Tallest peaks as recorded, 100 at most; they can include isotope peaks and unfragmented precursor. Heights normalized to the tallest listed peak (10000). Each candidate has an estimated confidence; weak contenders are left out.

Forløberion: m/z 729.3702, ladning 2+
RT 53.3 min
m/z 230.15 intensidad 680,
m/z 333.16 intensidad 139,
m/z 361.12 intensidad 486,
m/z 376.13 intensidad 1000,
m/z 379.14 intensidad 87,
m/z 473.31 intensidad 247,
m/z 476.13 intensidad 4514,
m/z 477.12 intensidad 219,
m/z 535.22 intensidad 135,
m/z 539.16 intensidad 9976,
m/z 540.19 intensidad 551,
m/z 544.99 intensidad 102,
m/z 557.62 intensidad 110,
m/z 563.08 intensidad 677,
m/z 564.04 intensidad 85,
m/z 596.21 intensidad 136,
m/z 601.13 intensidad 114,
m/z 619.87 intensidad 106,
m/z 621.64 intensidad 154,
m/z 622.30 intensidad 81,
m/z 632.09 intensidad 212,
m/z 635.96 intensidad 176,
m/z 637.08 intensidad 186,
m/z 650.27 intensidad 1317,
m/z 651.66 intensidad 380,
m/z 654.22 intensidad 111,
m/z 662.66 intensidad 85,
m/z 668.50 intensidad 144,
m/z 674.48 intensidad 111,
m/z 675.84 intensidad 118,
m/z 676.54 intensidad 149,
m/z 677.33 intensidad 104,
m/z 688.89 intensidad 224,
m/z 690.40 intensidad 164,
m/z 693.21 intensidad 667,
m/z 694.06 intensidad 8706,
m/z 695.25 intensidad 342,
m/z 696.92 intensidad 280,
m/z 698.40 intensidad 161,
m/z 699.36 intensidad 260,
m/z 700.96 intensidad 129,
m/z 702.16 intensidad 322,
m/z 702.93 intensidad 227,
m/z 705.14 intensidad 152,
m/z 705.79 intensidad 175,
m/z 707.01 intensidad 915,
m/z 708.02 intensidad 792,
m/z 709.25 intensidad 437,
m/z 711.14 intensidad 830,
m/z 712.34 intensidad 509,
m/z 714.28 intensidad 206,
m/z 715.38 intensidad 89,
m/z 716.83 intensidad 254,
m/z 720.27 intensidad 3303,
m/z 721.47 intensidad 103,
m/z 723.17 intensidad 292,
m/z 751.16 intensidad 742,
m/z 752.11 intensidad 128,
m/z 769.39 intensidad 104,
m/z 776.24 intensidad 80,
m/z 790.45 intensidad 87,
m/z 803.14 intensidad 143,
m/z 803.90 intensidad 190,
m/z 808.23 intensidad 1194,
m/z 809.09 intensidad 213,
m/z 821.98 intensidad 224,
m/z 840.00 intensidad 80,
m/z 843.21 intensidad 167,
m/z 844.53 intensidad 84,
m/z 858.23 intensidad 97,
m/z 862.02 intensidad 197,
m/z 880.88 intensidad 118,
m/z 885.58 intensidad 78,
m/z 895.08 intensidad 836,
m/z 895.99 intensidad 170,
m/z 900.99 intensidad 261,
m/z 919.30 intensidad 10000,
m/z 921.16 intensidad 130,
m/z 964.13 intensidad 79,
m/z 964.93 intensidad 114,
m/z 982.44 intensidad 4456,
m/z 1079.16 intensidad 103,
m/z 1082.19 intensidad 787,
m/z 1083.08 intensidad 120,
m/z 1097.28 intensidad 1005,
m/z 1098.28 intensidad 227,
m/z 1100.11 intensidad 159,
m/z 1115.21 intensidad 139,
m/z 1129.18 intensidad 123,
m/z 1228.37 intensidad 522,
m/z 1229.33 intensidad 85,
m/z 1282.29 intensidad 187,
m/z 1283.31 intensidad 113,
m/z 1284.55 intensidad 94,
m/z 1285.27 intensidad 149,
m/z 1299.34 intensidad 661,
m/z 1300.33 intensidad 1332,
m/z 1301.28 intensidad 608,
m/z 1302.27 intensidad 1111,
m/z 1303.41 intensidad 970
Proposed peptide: (+229.16)-MDSSGPDYK(+229.16)
Confidence in the match: confident, 99%
Elemental formula: C57[13C]8H102N12[15N]2O21S | Theoretical neutral mass: 1456.7274 Da | Explained intensity: 61% | Bonds covered: 7 of 8 | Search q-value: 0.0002 | Stretches of unproven order: P6-D7
Marked peaks: 919.30 (b7), 539.16 (y2), 476.13 (b2), 982.44 (y7), 720.27 (p-H2O++), 650.27 (b4), 808.23 (y5), 1097.28 (y8), 376.13 (y1), 707.01 (b5), 895.08 (y6), 1082.19 (b8), 751.16 (y4), 563.08 (b3), 540.19 (y2 13C), 361.12 (b1), 1098.28 (y8 13C), 477.12 (b2 13C), 809.09 (y5 13C), 632.09 (b4-H2O), 895.99 (y6 13C), 752.11 (y4 13C), 1083.08 (b8 13C), 564.04 (b3 13C)

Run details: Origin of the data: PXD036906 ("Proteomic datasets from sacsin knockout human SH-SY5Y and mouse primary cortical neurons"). Species sampled: Mus musculus. Digest: trypsin. The fragmentation method was CID. Fragment m/z values are accurate only to about 0.5.